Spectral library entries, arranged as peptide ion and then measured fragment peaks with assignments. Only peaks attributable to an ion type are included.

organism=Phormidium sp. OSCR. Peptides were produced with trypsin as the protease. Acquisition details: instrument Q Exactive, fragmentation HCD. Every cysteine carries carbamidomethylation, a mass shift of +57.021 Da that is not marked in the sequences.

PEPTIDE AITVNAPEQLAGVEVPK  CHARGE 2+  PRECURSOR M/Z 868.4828
129.103	156	y1-H2O
130.086	30	y1-NH3
147.113	29	y1
157.134	284	a2
158.092	72	NA-CO internal
169.133	30	VP-CO internal
173.128	172	TV-CO internal
183.113	26	TV-H2O internal
185.128	253	b2
186.088	129	NA internal
187.144	60	IT-CO internal
197.128	71	VP internal
201.124	135	TV internal
214.119	71	VN internal
215.139	94	IT internal
226.155	67	y2-H2O
227.103	56	PE internal
242.150	60	QL internal
244.165	471	y2
268.165	511	b3-H2O
285.157	56	VNA internal
286.176	330	b3
315.167	197	TVN internal
343.234	106	y3
355.161	161	PEQ internal
367.234	270	b4-H2O
370.208	64	QLAG internal
385.244	63	b4
386.203	114	TVNA internal
454.266	30	y4-H2O
468.247	53	PEQL internal
472.280	112	y4
482.262	69	b5-NH3
499.286	30	b5
539.281	61	PEQLA internal
552.317	108	b6-H2O
553.302	59	b6-NH3
570.326	198	b6
583.827	113	y11++
619.336	61	y12++
628.369	161	y6
699.410	114	y7
812.485	71	y8
907.456	27	b9-NH3
1069.594	29	y10
1166.641	999	y11
1237.683	230	y12
1351.719	296	y13
Reliability: 0.99

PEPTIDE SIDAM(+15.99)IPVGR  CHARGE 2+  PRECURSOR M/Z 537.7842
86.097	308	Imm-L/I
104.053	48	Imm-M
158.092	11	y1-NH3
169.133	12	PV-CO internal
173.128	999	a2
175.119	94	y1
197.129	34	PV internal
201.123	223	b2
211.144	16	IP internal
229.118	15	ID internal
232.139	28	y2
316.150	62	b3
334.106	34	DAM(+15.99) internal
411.233	37	y4-NH3
428.261	470	y4
516.211	29	b5-H2O
534.223	27	b5
541.345	154	y5
759.415	147	y7
856.431	15	y8-H2O
874.445	284	y8
Reliability: 0.99

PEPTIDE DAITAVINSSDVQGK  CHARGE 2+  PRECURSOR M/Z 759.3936
129.102	100	y1-H2O
130.086	20	y1-NH3
143.118	38	AV-CO internal
145.097	69	TA-CO internal
147.113	53	y1
155.081	32	TA-H2O internal
157.133	26	AI-CO internal
159.076	148	a2
171.112	27	AV internal
173.092	164	TA internal
185.128	19	AI internal
186.123	37	y2-H2O
187.071	291	b2
187.108	23	y2-NH3
197.128	72	IT-H2O internal
204.134	298	y2
215.139	122	IT internal
228.134	101	IN internal
268.164	128	AIT-H2O internal
272.160	286	a3
284.195	27	AVI internal
286.176	76	AIT internal
300.155	319	b3
314.182	125	y3-H2O
315.166	149	y3-NH3
332.192	360	y3
383.192	350	b4-H2O
385.243	90	ITAV internal
401.204	272	b4
431.262	178	y4
444.245	25	a5
454.229	582	b5-H2O
472.240	327	b5
543.311	99	a6
546.288	109	y5
553.294	128	b6-H2O
571.309	350	b6
616.294	35	y6-NH3
633.323	163	y6
720.352	281	y7
817.364	78	y8-NH3
834.395	708	y8
885.467	32	b9
929.464	31	y9-H2O
930.454	162	y9-NH3
947.479	999	y9
1029.518	101	y10-NH3
1046.549	608	y10
1117.583	392	y11
1218.632	396	y12
Reliability: 0.99